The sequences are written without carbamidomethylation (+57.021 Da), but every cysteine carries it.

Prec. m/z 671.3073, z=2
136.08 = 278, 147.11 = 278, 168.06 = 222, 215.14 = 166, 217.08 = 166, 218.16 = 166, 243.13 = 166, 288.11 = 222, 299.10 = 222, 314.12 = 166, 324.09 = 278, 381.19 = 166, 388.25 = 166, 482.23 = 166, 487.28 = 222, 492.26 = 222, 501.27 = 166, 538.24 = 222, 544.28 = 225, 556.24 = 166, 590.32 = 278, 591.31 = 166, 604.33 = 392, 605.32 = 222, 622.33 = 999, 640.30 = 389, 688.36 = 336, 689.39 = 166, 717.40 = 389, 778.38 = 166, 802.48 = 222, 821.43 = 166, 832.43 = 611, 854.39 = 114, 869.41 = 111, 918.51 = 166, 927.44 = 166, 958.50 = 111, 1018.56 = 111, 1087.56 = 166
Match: VGS(+79.97)WDLSEAVAK
Estimated confidence: 0.99
Modified residues: phosphorylation on S3; Molecular formula: C56H89N14O22P; Calculated monoisotopic mass: 1340.6013 Da; Matched intensity: 44%; Cleavages seen: 6 of 11; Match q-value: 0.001; Residues whose order the peaks leave open: V1-S3, S7-E8, A9-A11
Marked peaks:
147.11 → y1
388.25 → y4
604.33 → y6
717.40 → y7
832.43 → y8
324.09 → b3
1087.56 → y10-H3PO4
544.28 → y10-H3PO4++
640.30 → b6-H3PO4
927.44 → b9-H3PO4
622.33 → parent-H3PO4++
217.08 → int(SE)

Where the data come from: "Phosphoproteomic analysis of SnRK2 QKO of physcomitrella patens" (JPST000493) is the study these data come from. Phosphopeptide analysis by LC-MS/MS on a TripleTOF 5600; identification with Mascot and label-free quantification with Skyline. The digestion used trypsin. Tandem mass spectra were obtained on TripleTOF 5600.